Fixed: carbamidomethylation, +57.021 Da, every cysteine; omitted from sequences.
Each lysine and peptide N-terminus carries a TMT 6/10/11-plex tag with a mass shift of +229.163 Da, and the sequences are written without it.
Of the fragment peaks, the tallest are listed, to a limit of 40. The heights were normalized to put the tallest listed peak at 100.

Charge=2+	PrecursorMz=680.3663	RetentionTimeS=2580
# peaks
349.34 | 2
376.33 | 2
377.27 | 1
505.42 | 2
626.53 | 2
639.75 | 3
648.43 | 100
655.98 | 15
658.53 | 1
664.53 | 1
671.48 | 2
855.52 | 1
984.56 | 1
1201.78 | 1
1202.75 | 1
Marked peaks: 349.34: a1; 376.33: y1; 505.42: y2; 984.56: b6; 855.52: b5
Hits:
* FM[Oxidation]TTEEK: more likely than not
* FDDTFEK: less likely
More than one sequence is compatible with the scan.
Neutral mass: 1358.718 Da

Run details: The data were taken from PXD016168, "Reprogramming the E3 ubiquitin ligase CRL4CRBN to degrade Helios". The analysed material came from Homo sapiens. Sample conditions: run type: fraction series; strain: Jurkat; material: cells; health: T-cell acute lymphoblastic leukemia cell line; time: 4 hours; tmt channels: vehicle (DMSO) x3, ALV1 1 µM, ALV2 1 µM; fraction: 20. Protease used: trypsin. Instrument: Orbitrap Fusion Lumos (fragmentation by CID). MS2 resolution: low (0.5 m/z tolerance).